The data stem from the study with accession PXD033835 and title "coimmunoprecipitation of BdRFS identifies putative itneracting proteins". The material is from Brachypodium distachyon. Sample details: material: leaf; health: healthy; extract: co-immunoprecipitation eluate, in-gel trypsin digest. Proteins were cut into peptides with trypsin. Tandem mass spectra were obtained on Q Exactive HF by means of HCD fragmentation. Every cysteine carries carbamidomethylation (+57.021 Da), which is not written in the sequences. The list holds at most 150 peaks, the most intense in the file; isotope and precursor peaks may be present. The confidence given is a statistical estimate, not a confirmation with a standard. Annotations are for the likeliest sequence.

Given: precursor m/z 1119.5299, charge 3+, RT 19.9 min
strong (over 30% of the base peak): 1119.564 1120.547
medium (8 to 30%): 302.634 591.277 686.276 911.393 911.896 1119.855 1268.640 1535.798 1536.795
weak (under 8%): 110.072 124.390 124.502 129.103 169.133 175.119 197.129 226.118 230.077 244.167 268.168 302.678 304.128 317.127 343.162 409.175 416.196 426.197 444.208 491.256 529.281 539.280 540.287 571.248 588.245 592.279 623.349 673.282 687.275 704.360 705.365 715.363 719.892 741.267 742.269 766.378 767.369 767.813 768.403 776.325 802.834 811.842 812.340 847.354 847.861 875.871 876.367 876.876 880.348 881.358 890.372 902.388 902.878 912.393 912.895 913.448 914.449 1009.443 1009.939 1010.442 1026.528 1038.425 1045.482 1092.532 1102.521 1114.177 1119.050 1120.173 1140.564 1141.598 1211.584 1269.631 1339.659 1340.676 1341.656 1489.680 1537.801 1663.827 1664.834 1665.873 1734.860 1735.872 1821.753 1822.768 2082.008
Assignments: 175.12 y1 +R, 491.26 y5, 766.38 y8 +GFA, 913.45 y9 +F, 1026.53 y10 +L, 1140.56 y11 +N, 1268.64 y13 +GA, 1339.66 y14 +A, 1535.80 y16 +PV, 768.40 y16^2, 1663.83 y18 +GA, 1734.86 y19 +A, 571.25 b5, 686.28 b6 +D, 880.35 b8 +GH, 1038.43 b10 +GT, 588.25 b11^2 +H, 776.33 b15^2, 811.84 b16^2 +A, 847.35 b17^2 +A, 875.87 b18^2 +G, 1821.75 b19 +A, 911.39 b19^2, 1009.44 b21^2 +PV, 673.28 b13-18^2, 767.81 b15-17^2, 802.83 b16-18^2, 902.39 b19-18^2, 902.88 b19-17^2, 169.13 internal PV-28, 197.13 internal PV, 226.12 internal GAP, 110.07 imm. H, 687.28 b6 M+1, 812.34 b16^2 M+1, 847.86 b17^2 M+1, 876.37 b18^2 M+1, 876.88 b18^2 M+2, 881.36 b8 M+1, 911.90 b19^2 M+1, 912.39 b19^2 M+2, 912.90 b19^2 M+3, 914.45 y9 M+1, 1009.94 b21^2 M+1, 1010.44 b21^2 M+2, 1536.80 y16 M+1, 1537.80 y16 M+2, 1664.83 y18 M+1, 1735.87 y19 M+1, 1822.77 b19 M+1
Possible peptides:
* SPRDDDGHGTHTSSTAAGAPVAGANLFGFASGTAR, probability 99%
Elemental formula: C140H214N46O51; Calculated mass: 3355.5566 Da; Intensity explained: 45%; Backbone bonds with an ion: 18 of 34; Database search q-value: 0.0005; Source protein: Subtilisin-like protease (LOC100833972, A0A0Q3RMQ7); Position in protein: 209-243; Taxon: Brachypodium distachyon; Neutral mass: 3355.568 Da